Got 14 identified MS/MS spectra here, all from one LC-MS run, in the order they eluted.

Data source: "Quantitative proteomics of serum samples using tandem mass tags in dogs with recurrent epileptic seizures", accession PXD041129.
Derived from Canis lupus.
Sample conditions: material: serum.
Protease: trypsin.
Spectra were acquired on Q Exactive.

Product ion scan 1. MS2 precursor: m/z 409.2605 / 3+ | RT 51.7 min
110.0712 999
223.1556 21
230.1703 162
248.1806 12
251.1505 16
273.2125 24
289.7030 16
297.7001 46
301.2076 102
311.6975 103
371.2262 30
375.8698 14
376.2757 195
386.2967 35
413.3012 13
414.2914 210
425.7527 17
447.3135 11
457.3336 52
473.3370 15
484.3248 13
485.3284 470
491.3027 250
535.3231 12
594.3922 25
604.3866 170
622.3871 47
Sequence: (+229.16)-ALAHLDK(+229.16), very high, 99%
Interpreted peaks:
110.0712 999 imm. H
223.1556 21 internal HL-28
230.1703 162 tag ion
248.1806 12 unknown
251.1505 16 internal HL
273.2125 24 a1
289.7030 16 unknown
297.7001 46 unknown
301.2076 102 b1
311.6975 103 b4(2+)
371.2262 30 y4(2+)
375.8698 14 unknown
376.2757 195 y1
386.2967 35 a2
413.3012 13 unknown
414.2914 210 b2
425.7527 17 b6(2+)
447.3135 11 unknown
457.3336 52 a3
473.3370 15 unknown
484.3248 13 unknown
485.3284 470 b3
491.3027 250 y2
535.3231 12 unknown
594.3922 25 a4
604.3866 170 y3
622.3871 47 b4

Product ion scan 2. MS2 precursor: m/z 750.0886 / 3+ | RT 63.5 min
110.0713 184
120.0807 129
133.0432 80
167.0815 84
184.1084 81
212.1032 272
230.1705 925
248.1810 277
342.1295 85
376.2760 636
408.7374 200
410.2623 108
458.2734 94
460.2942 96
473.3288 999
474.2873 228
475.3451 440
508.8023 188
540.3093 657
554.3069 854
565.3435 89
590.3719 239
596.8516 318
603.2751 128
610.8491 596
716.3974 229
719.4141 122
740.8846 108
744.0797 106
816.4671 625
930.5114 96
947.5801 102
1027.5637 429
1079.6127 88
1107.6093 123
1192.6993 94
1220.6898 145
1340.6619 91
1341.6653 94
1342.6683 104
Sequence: (+229.16)-K(+229.16)TMQC(+57.02)LPNPEDVK(+229.16) with an M+1 precursor, very high, 99%
Interpreted peaks:
110.0713 184 unknown
120.0807 129 unknown
133.0432 80 imm. C(cam)
167.0815 84 unknown
184.1084 81 internal PN-28
212.1032 272 internal PN
230.1705 925 tag ion
248.1810 277 unknown
342.1295 85 internal PED
376.2760 636 y1
408.7374 200 y5(2+)
410.2623 108 b3(2+)
458.2734 94 unknown
460.2942 96 unknown
473.3288 999 unknown
474.2873 228 b4(2+)
475.3451 440 y2
508.8023 188 unknown
540.3093 657 unknown
554.3069 854 b5(2+)
565.3435 89 unknown
590.3719 239 y3
596.8516 318 unknown
603.2751 128 unknown
610.8491 596 b6(2+)
716.3974 229 b8(2+)
719.4141 122 y4
740.8846 108 unknown
744.0797 106 precursor-17(3+)
816.4671 625 y5
930.5114 96 y6
947.5801 102 b4
1027.5637 429 y7
1079.6127 88 a5
1107.6093 123 b5
1192.6993 94 a6
1220.6898 145 b6
1340.6619 91 unknown
1341.6653 94 unknown
1342.6683 104 unknown

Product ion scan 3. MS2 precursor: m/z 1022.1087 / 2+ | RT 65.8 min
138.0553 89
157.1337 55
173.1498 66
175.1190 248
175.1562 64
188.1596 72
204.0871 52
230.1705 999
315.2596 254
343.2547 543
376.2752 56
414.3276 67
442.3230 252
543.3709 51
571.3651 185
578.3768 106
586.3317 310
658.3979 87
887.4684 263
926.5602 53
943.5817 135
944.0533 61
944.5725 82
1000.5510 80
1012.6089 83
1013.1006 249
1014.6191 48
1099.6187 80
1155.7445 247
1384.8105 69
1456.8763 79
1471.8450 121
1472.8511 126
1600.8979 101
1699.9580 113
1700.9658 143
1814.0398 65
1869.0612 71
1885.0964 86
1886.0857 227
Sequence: (+229.16)-LVESGGDLVK(+229.16)PGGSLR with an M+1 precursor, very high, 98%
Interpreted peaks:
138.0553 89 unknown
157.1337 55 unknown
173.1498 66 unknown
175.1190 248 y1
175.1562 64 unknown
188.1596 72 unknown
204.0871 52 unknown
230.1705 999 tag ion
315.2596 254 a1
343.2547 543 b1
376.2752 56 unknown
414.3276 67 a2
442.3230 252 b2
543.3709 51 a3
571.3651 185 b3
578.3768 106 y9(2+)
586.3317 310 y6
658.3979 87 b4
887.4684 263 b7
926.5602 53 y7-17
943.5817 135 y7
944.0533 61 unknown
944.5725 82 unknown
1000.5510 80 b8
1012.6089 83 precursor-18(2+)
1013.1006 249 precursor-17(2+)
1014.6191 48 unknown
1099.6187 80 b9
1155.7445 247 y9
1384.8105 69 y12
1456.8763 79 b10
1471.8450 121 y13
1472.8511 126 y13 isotope
1600.8979 101 y14
1699.9580 113 y15
1700.9658 143 y15 isotope
1814.0398 65 unknown
1869.0612 71 unknown
1885.0964 86 unknown
1886.0857 227 unknown

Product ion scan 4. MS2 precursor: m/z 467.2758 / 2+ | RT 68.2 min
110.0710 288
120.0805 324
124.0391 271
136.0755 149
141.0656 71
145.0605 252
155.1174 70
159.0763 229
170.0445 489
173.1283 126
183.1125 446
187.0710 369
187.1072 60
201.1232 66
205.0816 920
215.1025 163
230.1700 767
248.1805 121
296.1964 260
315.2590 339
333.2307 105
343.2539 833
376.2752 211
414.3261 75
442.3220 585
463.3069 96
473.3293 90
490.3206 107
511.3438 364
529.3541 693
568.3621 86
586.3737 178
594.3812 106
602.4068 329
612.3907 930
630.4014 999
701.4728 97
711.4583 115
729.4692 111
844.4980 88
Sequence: (+229.16)-IVSTVDA, very high, 99%
Interpreted peaks:
110.0710 288 unknown
120.0805 324 unknown
124.0391 271 unknown
136.0755 149 unknown
141.0656 71 unknown
145.0605 252 unknown
155.1174 70 unknown
159.0763 229 unknown
170.0445 489 unknown
173.1283 126 internal TV-28
183.1125 446 internal TV-18
187.0710 369 y2-18
187.1072 60 internal VS
201.1232 66 internal TV
205.0816 920 y2
215.1025 163 internal VD
230.1700 767 tag ion
248.1805 121 unknown
296.1964 260 unknown
315.2590 339 a1
333.2307 105 unknown
343.2539 833 b1
376.2752 211 unknown
414.3261 75 a2
442.3220 585 b2
463.3069 96 unknown
473.3293 90 unknown
490.3206 107 unknown
511.3438 364 b3-18
529.3541 693 b3
568.3621 86 unknown
586.3737 178 unknown
594.3812 106 unknown
602.4068 329 a4
612.3907 930 b4-18
630.4014 999 b4
701.4728 97 a5
711.4583 115 b5-18
729.4692 111 b5
844.4980 88 b6

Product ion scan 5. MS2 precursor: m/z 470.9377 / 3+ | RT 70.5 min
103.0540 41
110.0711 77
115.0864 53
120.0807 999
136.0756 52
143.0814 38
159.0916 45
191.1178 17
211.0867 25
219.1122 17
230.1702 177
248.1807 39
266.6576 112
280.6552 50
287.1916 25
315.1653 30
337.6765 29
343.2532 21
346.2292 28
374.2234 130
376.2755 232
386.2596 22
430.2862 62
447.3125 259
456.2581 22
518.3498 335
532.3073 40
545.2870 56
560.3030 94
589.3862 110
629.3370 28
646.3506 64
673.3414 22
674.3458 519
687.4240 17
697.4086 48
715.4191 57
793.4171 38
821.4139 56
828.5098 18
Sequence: (+229.16)-GSWNFAAAK(+229.16) with an M+1 precursor, very high, 99%
Interpreted peaks:
103.0540 41 unknown
110.0711 77 unknown
115.0864 53 internal AA-28
120.0807 999 imm. F
136.0756 52 unknown
143.0814 38 internal AA
159.0916 45 imm. W
191.1178 17 internal FA-28
211.0867 25 unknown
219.1122 17 internal FA
230.1702 177 tag ion
248.1807 39 unknown
266.6576 112 unknown
280.6552 50 unknown
287.1916 25 b1
315.1653 30 unknown
337.6765 29 unknown
343.2532 21 unknown
346.2292 28 a2
374.2234 130 b2
376.2755 232 y1
386.2596 22 unknown
430.2862 62 y2-17
447.3125 259 y2
456.2581 22 unknown
518.3498 335 y3
532.3073 40 a3
545.2870 56 unknown
560.3030 94 b3
589.3862 110 y4
629.3370 28 unknown
646.3506 64 a4
673.3414 22 unknown
674.3458 519 b4
687.4240 17 unknown
697.4086 48 unknown
715.4191 57 unknown
793.4171 38 a5
821.4139 56 b5
828.5098 18 unknown

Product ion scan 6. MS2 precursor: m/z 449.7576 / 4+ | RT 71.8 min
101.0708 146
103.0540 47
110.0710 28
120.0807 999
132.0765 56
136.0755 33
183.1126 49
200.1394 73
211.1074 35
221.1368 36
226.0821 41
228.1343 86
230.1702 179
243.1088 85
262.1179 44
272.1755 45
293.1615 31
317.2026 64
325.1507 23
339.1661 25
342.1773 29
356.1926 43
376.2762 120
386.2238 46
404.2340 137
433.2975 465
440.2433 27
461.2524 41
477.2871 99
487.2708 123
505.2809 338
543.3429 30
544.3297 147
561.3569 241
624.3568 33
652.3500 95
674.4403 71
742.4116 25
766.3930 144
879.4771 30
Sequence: (+229.16)-SSTFNLNQLQGK(+229.16) with an M+1 precursor, high, 95%
Interpreted peaks:
101.0708 146 imm. Q
103.0540 47 unknown
110.0710 28 unknown
120.0807 999 imm. F
132.0765 56 unknown
136.0755 33 unknown
183.1126 49 unknown
200.1394 73 internal NL-28
211.1074 35 unknown
221.1368 36 unknown
226.0821 41 unknown
228.1343 86 internal NL
230.1702 179 tag ion
243.1088 85 internal NQ
262.1179 44 internal FN
272.1755 45 unknown
293.1615 31 unknown
317.2026 64 b1
325.1507 23 unknown
339.1661 25 unknown
342.1773 29 internal NLN
356.1926 43 internal LNQ
376.2762 120 y1
386.2238 46 b2-18
404.2340 137 b2
433.2975 465 y2
440.2433 27 unknown
461.2524 41 unknown
477.2871 99 a3
487.2708 123 b3-18
505.2809 338 b3
543.3429 30 y3-18
544.3297 147 y3-17
561.3569 241 y3
624.3568 33 a4
652.3500 95 b4
674.4403 71 y4
742.4116 25 unknown
766.3930 144 b5
879.4771 30 b6

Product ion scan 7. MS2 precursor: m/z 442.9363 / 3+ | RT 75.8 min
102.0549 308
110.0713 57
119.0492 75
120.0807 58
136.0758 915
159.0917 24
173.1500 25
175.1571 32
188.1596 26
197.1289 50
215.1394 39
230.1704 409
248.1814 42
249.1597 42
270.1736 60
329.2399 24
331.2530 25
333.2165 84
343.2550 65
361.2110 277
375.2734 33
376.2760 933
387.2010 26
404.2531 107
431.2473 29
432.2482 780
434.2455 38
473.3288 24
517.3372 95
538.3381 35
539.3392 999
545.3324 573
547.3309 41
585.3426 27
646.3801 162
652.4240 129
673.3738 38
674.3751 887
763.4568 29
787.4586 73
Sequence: (+229.16)-MALEIYK(+229.16) with an M+1 precursor, very high, 99%
Interpreted peaks:
102.0549 308 imm. E
110.0713 57 unknown
119.0492 75 unknown
120.0807 58 unknown
136.0758 915 imm. Y
159.0917 24 unknown
173.1500 25 unknown
175.1571 32 unknown
188.1596 26 unknown
197.1289 50 unknown
215.1394 39 unknown
230.1704 409 tag ion
248.1814 42 unknown
249.1597 42 unknown
270.1736 60 y2(2+)
329.2399 24 unknown
331.2530 25 unknown
333.2165 84 a1
343.2550 65 unknown
361.2110 277 b1
375.2734 33 unknown
376.2760 933 y1
387.2010 26 unknown
404.2531 107 a2
431.2473 29 unknown
432.2482 780 b2
434.2455 38 unknown
473.3288 24 unknown
517.3372 95 a3
538.3381 35 unknown
539.3392 999 y2
545.3324 573 b3
547.3309 41 unknown
585.3426 27 unknown
646.3801 162 a4
652.4240 129 y3
673.3738 38 unknown
674.3751 887 b4
763.4568 29 y4-18
787.4586 73 b5

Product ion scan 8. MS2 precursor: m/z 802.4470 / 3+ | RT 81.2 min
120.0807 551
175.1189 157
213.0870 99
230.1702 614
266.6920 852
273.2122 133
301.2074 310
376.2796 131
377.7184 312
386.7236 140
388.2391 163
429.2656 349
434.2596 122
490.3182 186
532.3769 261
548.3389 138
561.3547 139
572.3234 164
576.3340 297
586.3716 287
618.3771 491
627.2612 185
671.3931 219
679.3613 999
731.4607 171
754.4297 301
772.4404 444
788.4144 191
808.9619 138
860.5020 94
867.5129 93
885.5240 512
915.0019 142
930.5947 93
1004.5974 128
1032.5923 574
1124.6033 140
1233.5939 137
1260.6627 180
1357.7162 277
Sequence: (+229.16)-AQFPDASATDLQGLIDK(+229.16)R with an M+1 precursor, high, 90%
Interpreted peaks:
120.0807 551 imm. F
175.1189 157 y1
213.0870 99 unknown
230.1702 614 tag ion
266.6920 852 y2(2+)
273.2122 133 a1
301.2074 310 b1
376.2796 131 unknown
377.7184 312 unknown
386.7236 140 unknown
388.2391 163 unknown
429.2656 349 b2
434.2596 122 unknown
490.3182 186 unknown
532.3769 261 y2
548.3389 138 a3
561.3547 139 unknown
572.3234 164 unknown
576.3340 297 b3
586.3716 287 y8(2+)
618.3771 491 unknown
627.2612 185 unknown
671.3931 219 unknown
679.3613 999 unknown
731.4607 171 unknown
754.4297 301 unknown
772.4404 444 unknown
788.4144 191 b5
808.9619 138 y13(2+)
860.5020 94 unknown
867.5129 93 unknown
885.5240 512 unknown
915.0019 142 y15(2+)
930.5947 93 y6
1004.5974 128 unknown
1032.5923 574 unknown
1124.6033 140 unknown
1233.5939 137 b10
1260.6627 180 unknown
1357.7162 277 unknown

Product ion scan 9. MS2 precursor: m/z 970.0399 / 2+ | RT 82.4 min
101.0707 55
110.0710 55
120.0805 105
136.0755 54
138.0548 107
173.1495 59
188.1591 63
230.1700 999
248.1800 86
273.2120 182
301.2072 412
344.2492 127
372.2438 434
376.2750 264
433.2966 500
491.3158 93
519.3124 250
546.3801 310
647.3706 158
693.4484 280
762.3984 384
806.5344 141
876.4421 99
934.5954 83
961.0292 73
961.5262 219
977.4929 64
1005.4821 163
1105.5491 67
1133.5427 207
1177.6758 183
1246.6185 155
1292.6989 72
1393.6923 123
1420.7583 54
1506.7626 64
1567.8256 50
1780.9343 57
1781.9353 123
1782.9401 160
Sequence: (+229.16)-AAFQDNEQLFLGK(+229.16), very high, 99%
Interpreted peaks:
101.0707 55 imm. Q
110.0710 55 unknown
120.0805 105 imm. F
136.0755 54 unknown
138.0548 107 unknown
173.1495 59 unknown
188.1591 63 unknown
230.1700 999 tag ion
248.1800 86 unknown
273.2120 182 a1
301.2072 412 b1
344.2492 127 a2
372.2438 434 b2
376.2750 264 y1
433.2966 500 y2
491.3158 93 a3
519.3124 250 b3
546.3801 310 y3
647.3706 158 b4
693.4484 280 y4
762.3984 384 b5
806.5344 141 y5
876.4421 99 b6
934.5954 83 y6
961.0292 73 precursor-18(2+)
961.5262 219 precursor-17(2+)
977.4929 64 a7
1005.4821 163 b7
1105.5491 67 a8
1133.5427 207 b8
1177.6758 183 y8
1246.6185 155 b9
1292.6989 72 y9
1393.6923 123 b10
1420.7583 54 y10
1506.7626 64 unknown
1567.8256 50 y11
1780.9343 57 unknown
1781.9353 123 unknown
1782.9401 160 unknown

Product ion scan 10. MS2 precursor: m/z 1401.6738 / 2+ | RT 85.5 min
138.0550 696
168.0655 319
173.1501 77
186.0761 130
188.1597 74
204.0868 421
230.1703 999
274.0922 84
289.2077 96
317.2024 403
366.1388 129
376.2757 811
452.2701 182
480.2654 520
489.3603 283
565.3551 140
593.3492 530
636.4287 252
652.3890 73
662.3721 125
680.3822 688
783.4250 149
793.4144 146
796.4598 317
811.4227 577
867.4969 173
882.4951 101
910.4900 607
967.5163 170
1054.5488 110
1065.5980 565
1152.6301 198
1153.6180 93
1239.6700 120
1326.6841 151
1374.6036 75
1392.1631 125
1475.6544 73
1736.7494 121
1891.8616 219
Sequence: (+229.16)-SYLSMVGSC(+57.02)C(+57.02)TSSSPTAC(+57.02)FLK(+229.16) with an M+1 precursor, very high, 99%
Interpreted peaks:
138.0550 696 unknown
168.0655 319 unknown
173.1501 77 unknown
186.0761 130 unknown
188.1597 74 unknown
204.0868 421 unknown
230.1703 999 tag ion
274.0922 84 unknown
289.2077 96 a1
317.2024 403 b1
366.1388 129 unknown
376.2757 811 y1
452.2701 182 a2
480.2654 520 b2
489.3603 283 y2
565.3551 140 a3
593.3492 530 b3
636.4287 252 y3
652.3890 73 a4
662.3721 125 b4-18
680.3822 688 b4
783.4250 149 a5
793.4144 146 b5-18
796.4598 317 y4
811.4227 577 b5
867.4969 173 y5
882.4951 101 a6
910.4900 607 b6
967.5163 170 b7
1054.5488 110 b8
1065.5980 565 y7
1152.6301 198 y8
1153.6180 93 unknown
1239.6700 120 y9
1326.6841 151 y10
1374.6036 75 b10
1392.1631 125 precursor-18(2+)
1475.6544 73 b11
1736.7494 121 b14
1891.8616 219 y15

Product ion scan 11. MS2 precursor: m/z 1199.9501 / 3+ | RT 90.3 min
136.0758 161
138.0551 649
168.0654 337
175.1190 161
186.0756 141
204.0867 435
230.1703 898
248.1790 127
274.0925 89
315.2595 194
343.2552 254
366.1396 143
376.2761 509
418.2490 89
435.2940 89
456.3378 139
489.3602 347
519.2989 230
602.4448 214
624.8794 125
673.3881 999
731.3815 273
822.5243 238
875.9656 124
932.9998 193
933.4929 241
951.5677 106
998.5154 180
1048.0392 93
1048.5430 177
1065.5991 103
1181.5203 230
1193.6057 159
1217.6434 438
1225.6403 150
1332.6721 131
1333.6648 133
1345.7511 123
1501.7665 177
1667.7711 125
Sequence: (+229.16)-IISGLRPTYN(+0.98)YQNNMVFEC(+57.02)NEGYILK(+229.16) with an M+2 precursor, high, 90%
Interpreted peaks:
136.0758 161 imm. Y
138.0551 649 unknown
168.0654 337 unknown
175.1190 161 unknown
186.0756 141 unknown
204.0867 435 unknown
230.1703 898 tag ion
248.1790 127 unknown
274.0925 89 unknown
315.2595 194 a1
343.2552 254 b1
366.1396 143 unknown
376.2761 509 y1
418.2490 89 unknown
435.2940 89 b6(2+)
456.3378 139 b2
489.3602 347 y2
519.2989 230 unknown
602.4448 214 y3
624.8794 125 unknown
673.3881 999 b10(2+)
731.3815 273 unknown
822.5243 238 y5
875.9656 124 b13(2+)
932.9998 193 b14(2+)
933.4929 241 unknown
951.5677 106 y6
998.5154 180 b15(2+)
1048.0392 93 b16(2+)
1048.5430 177 b16(2+) isotope
1065.5991 103 y7
1181.5203 230 unknown
1193.6057 159 precursor-17(3+)
1217.6434 438 unknown
1225.6403 150 y8
1332.6721 131 unknown
1333.6648 133 unknown
1345.7511 123 b10
1501.7665 177 y10
1667.7711 125 unknown

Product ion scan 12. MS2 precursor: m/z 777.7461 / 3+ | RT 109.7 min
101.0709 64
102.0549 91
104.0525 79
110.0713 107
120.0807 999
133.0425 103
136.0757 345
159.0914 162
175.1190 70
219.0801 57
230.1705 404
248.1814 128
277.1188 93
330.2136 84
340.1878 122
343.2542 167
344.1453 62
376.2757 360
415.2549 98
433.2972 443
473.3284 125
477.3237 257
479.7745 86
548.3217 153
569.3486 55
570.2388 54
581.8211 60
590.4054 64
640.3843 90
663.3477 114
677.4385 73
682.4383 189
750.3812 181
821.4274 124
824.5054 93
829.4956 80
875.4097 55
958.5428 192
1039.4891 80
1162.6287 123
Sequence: (+229.16)-IPEIFEFGISM(+15.99)ASDN(+0.98)GK(+229.16) with an M+1 precursor, high, 90%
Interpreted peaks:
101.0709 64 unknown
102.0549 91 imm. E
104.0525 79 imm. M
110.0713 107 unknown
120.0807 999 imm. F
133.0425 103 unknown
136.0757 345 unknown
159.0914 162 unknown
175.1190 70 unknown
219.0801 57 internal M(+15.99)A
230.1705 404 tag ion
248.1814 128 unknown
277.1188 93 internal FE
330.2136 84 unknown
340.1878 122 internal PEI
343.2542 167 b1
344.1453 62 unknown
376.2757 360 y1
415.2549 98 unknown
433.2972 443 y2
473.3284 125 unknown
477.3237 257 unknown
479.7745 86 unknown
548.3217 153 y3
569.3486 55 b3
570.2388 54 unknown
581.8211 60 unknown
590.4054 64 unknown
640.3843 90 unknown
663.3477 114 y4
677.4385 73 unknown
682.4383 189 b4
750.3812 181 y5
821.4274 124 y6
824.5054 93 unknown
829.4956 80 b5
875.4097 55 unknown
958.5428 192 b6
1039.4891 80 unknown
1162.6287 123 b8

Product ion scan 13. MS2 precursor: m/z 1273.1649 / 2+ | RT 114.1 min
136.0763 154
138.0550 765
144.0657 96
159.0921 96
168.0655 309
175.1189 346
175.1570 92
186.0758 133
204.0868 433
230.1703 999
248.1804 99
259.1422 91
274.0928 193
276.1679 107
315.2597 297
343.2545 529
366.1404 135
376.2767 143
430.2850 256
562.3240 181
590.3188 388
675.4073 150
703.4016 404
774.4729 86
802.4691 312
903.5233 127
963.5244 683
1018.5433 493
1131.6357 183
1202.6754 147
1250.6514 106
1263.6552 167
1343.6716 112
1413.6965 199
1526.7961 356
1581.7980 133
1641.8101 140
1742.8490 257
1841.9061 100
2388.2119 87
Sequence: (+229.16)-LSC(+57.02)LVTDLATYDSLTISWTR with an M+1 precursor, very high, 99%
Interpreted peaks:
136.0763 154 imm. Y
138.0550 765 unknown
144.0657 96 unknown
159.0921 96 imm. W
168.0655 309 unknown
175.1189 346 y1
175.1570 92 unknown
186.0758 133 unknown
204.0868 433 unknown
230.1703 999 tag ion
248.1804 99 unknown
259.1422 91 y2-17
274.0928 193 unknown
276.1679 107 y2
315.2597 297 a1
343.2545 529 b1
366.1404 135 unknown
376.2767 143 unknown
430.2850 256 b2
562.3240 181 a3
590.3188 388 b3
675.4073 150 a4
703.4016 404 b4
774.4729 86 a5
802.4691 312 b5
903.5233 127 b6
963.5244 683 y8
1018.5433 493 b7
1131.6357 183 b8
1202.6754 147 b9
1250.6514 106 unknown
1263.6552 167 precursor-18(2+)
1343.6716 112 unknown
1413.6965 199 y12
1526.7961 356 y13
1581.7980 133 b12
1641.8101 140 y14
1742.8490 257 y15
1841.9061 100 y16
2388.2119 87 unknown

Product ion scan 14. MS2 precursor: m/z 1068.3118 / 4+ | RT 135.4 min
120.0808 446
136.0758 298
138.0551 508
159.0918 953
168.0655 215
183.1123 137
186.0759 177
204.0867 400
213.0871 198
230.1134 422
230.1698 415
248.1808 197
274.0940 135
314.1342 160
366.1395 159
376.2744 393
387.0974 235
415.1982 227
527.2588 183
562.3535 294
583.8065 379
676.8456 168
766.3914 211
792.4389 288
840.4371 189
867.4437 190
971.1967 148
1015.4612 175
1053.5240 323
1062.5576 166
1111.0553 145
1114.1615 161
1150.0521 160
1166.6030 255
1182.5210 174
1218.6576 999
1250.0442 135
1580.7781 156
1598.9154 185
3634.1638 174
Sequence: (+229.16)-YFPETWIWDLVVVDSSGVAEVEVTVPDTITEWK(+229.16) with an M+2 precursor, high, 90%
Interpreted peaks:
120.0808 446 imm. F
136.0758 298 imm. Y
138.0551 508 unknown
159.0918 953 imm. W
168.0655 215 unknown
183.1123 137 unknown
186.0759 177 unknown
204.0867 400 unknown
213.0871 198 internal PD
230.1134 422 unknown
230.1698 415 tag ion
248.1808 197 unknown
274.0940 135 unknown
314.1342 160 internal PDT
366.1395 159 unknown
376.2744 393 y1
387.0974 235 unknown
415.1982 227 internal IWD
527.2588 183 unknown
562.3535 294 y2
583.8065 379 unknown
676.8456 168 unknown
766.3914 211 b4
792.4389 288 y4
840.4371 189 unknown
867.4437 190 b5
971.1967 148 unknown
1015.4612 175 unknown
1053.5240 323 b6
1062.5576 166 unknown
1111.0553 145 unknown
1114.1615 161 unknown
1150.0521 160 unknown
1166.6030 255 b7
1182.5210 174 unknown
1218.6576 999 y8
1250.0442 135 unknown
1580.7781 156 b10
1598.9154 185 unknown
3634.1638 174 unknown